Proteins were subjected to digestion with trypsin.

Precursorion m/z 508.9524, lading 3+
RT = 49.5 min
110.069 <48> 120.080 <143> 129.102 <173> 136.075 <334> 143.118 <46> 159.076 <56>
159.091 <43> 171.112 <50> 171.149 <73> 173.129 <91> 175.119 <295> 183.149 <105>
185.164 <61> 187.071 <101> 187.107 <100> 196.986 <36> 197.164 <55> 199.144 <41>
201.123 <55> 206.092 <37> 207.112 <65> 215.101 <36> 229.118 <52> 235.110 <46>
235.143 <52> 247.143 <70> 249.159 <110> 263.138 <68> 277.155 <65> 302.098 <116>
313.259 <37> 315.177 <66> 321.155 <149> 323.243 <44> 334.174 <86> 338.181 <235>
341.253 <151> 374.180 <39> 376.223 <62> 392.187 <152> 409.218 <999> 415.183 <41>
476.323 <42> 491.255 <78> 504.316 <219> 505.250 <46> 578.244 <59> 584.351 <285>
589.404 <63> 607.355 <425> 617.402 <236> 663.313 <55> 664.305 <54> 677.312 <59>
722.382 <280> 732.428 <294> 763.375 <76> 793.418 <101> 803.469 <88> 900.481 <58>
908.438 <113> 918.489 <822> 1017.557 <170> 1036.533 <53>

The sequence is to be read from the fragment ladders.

Precursor: m/z 508.9524; charge: 3+; neutral mass: 1523.835 Da.

y series, reading in from the C-terminus, initial value water plus a proton (19.018):
y1 175.119: +156.101 = R
y2 338.181: +163.062 = Y
y3 409.218: +71.037 = A
y5 607.355: +198.137 = a mass that would fit V + V
y6 722.382: +115.027 = D
y7 793.418: +71.036 = A
y8 908.438: +115.020 = D
Gap between the last y ion and the whole peptide (MH+): 616.40 = residues not identified by this step

Series: b; read from: N-terminus; start: a proton (1.007):
b(n) 341.253: +340.246 = residues not identified by this step
b(n) 504.316: +163.063 = Y
b(n) 617.402: +113.086 = L/I
b(n) 732.428: +115.026 = D
b(n) 803.469: +71.041 = A
b(n) 918.489: +115.020 = D
b(n) 1017.557: +99.068 = V

Across the two ladders, b 1017.557 to the complement of y 409.218: 99.07 = V

Reading, N- to C-terminus: {340.246}YLDADVVAYR (unresolved stretches are given as masses). Any L could be I.

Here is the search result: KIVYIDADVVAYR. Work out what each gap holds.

340.246 = KIV (calculated 340.247)
Its calculated mass is 1523.835 Da, and the precursor gives 1523.835.

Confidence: almost certain, 99%
Peak assignments:
136.08: imm. Y
143.12: int. VA-CO
159.08: int. DA-CO
171.11: int. VA
171.15: int. VV-CO
175.12: y1+
187.07: int. DA
187.11: int. DV-CO
199.14: int. VV
201.12: int. ID-CO
215.10: int. DV
229.12: int. ID
235.14: int. VY-CO
249.16: int. YI-CO
263.14: int. VY
277.16: int. YI
302.10: int. DAD
313.26: a3+
321.16: y2-NH3+
323.24: b3-H2O+
334.17: int. VAY
338.18: y2+
341.25: b3+
376.22: int. IVY
409.22: y3+
415.18: int. IDAD
476.32: a4+
491.26: y4-NH3+
504.32: b4+
589.40: a5+
607.36: y5+
617.40: b5+
722.38: y6+
732.43: b6+
793.42: y7+
803.47: b7+
900.48: b8-H2O+
908.44: y8+
918.49: b8+
1017.56: b9+